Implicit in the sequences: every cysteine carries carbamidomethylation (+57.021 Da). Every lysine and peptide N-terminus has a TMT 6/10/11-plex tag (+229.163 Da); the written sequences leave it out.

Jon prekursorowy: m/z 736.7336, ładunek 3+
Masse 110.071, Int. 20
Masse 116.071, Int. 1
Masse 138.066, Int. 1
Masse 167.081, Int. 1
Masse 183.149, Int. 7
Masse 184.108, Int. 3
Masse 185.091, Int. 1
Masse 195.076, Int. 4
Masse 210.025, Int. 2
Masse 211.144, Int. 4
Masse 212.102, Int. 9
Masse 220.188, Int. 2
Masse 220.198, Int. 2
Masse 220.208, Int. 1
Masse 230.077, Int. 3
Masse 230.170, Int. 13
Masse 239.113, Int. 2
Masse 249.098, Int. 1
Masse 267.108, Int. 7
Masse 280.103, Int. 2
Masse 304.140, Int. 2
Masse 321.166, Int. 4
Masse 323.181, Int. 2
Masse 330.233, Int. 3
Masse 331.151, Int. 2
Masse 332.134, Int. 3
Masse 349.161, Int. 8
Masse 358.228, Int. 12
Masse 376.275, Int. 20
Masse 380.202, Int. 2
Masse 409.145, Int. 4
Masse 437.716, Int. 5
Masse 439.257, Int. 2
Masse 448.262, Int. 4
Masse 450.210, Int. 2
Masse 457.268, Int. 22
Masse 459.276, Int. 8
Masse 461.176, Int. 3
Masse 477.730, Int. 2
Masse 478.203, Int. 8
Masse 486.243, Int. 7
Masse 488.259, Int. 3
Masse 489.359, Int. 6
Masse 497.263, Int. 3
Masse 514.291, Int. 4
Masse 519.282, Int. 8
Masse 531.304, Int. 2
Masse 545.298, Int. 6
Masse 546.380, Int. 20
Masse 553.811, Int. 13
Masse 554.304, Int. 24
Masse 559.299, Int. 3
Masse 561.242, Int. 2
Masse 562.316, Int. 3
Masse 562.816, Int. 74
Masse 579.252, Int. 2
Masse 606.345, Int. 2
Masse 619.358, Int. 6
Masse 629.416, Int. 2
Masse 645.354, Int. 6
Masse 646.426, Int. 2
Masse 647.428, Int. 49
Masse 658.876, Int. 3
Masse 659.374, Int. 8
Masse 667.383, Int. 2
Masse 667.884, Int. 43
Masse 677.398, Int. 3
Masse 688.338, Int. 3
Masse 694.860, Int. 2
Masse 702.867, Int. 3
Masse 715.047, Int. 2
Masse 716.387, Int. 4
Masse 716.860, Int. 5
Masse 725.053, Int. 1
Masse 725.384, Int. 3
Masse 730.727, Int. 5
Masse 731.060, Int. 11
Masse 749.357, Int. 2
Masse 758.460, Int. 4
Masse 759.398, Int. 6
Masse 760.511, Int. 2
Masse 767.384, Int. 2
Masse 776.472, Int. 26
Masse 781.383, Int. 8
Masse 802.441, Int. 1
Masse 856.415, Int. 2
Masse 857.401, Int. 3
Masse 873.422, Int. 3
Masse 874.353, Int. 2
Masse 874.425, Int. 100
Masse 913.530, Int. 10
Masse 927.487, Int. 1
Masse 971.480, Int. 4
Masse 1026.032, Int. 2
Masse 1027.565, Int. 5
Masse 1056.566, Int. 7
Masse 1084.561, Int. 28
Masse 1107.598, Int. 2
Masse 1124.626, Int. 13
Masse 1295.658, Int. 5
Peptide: QTWNDPLPNHETGLK - 0.99
Modifications: only the fixed ones
Chemical formula: C93[13C]8H156N24[15N]2O29
Calculated mass: 2207.1741 Da
Precursor mass error: +2.2 ppm
Explained intensity: 85%
Bonds covered: 14 of 14
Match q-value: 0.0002
Species: Oceanidesulfovibrio marinus
Observed mass: 2207.179 Da
Order not shown by the fragments: none
Fragment assignments:
  376.275 y1
  489.359 y2
  546.380 y3
  647.428 y4
  776.472 y5
  913.530 y6
  457.268 y6++
  1027.565 y7
  514.291 y7++
  1124.626 y8
  562.816 y8++
  619.358 y9++
  667.884 y10++
  358.228 b1
  459.276 b2
  645.354 b3
  759.398 b4
  874.425 b5
  971.480 b6
  1084.561 b7
  1295.658 b9
  716.860 b10++
  781.383 b11++
  629.416 y4-H2O
  758.460 y5-H2O
  448.262 y6-H2O++
  1107.598 y8-NH3
  553.811 y8-H2O++
  554.304 y8-NH3++
  658.876 y10-H2O++
  659.374 y10-NH3++
  716.387 y11-H2O++
  856.415 b5-H2O
  857.401 b5-NH3
  330.233 a1
  1056.566 a7
  730.727 prec-H2O+++
  731.060 prec-NH3+++
  183.149 PL-CO internal
  184.108 PN-CO internal
  211.144 PL internal
  212.102 PN internal
  230.077 ND internal
  239.113 HE-CO internal
  249.098 HE-H2O internal
  267.108 HE internal
  349.161 PNH internal
  478.203 PNHE internal
  559.299 PLPNH internal
  579.252 PNHET internal
  688.338 PLPNHE internal
  110.071 imm H
  230.170 tag ion

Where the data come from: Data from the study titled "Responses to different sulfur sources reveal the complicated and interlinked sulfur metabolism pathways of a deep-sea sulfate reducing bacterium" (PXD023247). The biological material was derived from Oceanidesulfovibrio marinus. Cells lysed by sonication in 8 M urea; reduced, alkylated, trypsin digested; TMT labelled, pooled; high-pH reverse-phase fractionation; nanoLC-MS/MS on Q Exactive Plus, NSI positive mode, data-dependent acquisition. The sample: run type: fraction series; strain: CS1; material: cells. The digesting enzyme was trypsin. Run on Q Exactive Plus, fragmented with HCD.